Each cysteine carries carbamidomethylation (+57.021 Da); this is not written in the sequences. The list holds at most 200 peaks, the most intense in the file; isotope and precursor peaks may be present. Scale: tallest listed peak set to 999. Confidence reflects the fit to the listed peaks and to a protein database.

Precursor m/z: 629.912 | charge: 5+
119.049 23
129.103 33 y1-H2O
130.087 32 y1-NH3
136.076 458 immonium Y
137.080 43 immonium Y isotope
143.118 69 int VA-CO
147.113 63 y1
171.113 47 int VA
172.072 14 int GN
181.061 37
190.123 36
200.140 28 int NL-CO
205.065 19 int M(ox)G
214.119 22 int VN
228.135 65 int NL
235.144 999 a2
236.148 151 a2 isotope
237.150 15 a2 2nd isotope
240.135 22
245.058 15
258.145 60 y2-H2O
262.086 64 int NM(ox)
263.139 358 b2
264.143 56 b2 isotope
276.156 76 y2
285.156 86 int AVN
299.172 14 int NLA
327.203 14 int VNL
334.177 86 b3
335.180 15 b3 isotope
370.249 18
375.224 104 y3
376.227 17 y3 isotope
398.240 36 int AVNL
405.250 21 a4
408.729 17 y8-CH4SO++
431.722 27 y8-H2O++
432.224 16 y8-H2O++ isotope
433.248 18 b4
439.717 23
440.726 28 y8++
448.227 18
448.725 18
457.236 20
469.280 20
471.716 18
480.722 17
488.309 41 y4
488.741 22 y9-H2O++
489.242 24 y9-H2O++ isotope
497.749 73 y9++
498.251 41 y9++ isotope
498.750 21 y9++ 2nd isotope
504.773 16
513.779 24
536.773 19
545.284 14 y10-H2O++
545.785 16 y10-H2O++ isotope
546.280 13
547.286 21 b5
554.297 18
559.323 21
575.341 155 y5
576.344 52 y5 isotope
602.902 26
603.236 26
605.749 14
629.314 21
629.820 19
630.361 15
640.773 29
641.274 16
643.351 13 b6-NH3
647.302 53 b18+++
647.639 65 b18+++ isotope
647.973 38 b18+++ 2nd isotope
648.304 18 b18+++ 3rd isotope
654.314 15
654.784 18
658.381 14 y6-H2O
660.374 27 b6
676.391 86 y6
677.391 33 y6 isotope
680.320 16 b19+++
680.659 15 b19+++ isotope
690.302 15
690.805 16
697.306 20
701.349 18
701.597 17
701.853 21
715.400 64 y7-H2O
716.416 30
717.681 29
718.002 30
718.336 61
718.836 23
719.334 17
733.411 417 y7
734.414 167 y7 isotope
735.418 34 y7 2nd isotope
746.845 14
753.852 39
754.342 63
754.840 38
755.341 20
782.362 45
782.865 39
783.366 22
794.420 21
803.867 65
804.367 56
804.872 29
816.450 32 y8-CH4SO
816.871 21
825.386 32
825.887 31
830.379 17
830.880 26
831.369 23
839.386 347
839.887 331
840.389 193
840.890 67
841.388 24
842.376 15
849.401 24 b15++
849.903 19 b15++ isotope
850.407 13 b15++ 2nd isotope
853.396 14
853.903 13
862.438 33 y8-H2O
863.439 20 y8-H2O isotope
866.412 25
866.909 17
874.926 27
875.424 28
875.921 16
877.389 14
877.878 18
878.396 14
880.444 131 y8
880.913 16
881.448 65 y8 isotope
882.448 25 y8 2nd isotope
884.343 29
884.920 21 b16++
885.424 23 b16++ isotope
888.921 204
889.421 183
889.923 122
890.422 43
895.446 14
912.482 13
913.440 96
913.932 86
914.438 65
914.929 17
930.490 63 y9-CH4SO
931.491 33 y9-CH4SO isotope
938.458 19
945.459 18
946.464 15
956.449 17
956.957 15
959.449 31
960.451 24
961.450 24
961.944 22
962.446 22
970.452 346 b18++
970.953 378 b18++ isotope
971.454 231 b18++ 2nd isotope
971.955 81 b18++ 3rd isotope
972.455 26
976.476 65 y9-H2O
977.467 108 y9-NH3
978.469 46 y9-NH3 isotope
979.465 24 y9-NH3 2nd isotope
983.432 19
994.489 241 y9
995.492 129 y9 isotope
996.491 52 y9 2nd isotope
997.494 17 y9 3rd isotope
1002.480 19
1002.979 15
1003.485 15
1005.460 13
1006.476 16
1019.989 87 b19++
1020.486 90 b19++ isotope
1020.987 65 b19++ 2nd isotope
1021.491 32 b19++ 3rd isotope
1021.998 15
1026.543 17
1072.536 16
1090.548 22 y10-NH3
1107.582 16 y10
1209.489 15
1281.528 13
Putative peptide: YVAVNLATSHPHYDEAGNVLNM(ox)GTSIVEK
Certainty: 99%
Modified residues: oxidation on M22
Chemical formula: C137H213N37O46S
Theoretical neutral mass: 3144.5186 Da
Bonds covered: 18 of 28
Protein's organism: Homo sapiens
Precursor neutral mass: 3144.524 Da

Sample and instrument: Species of origin: Homo sapiens. Digestion protease: trypsin. MS2 fragmentation method: HCD.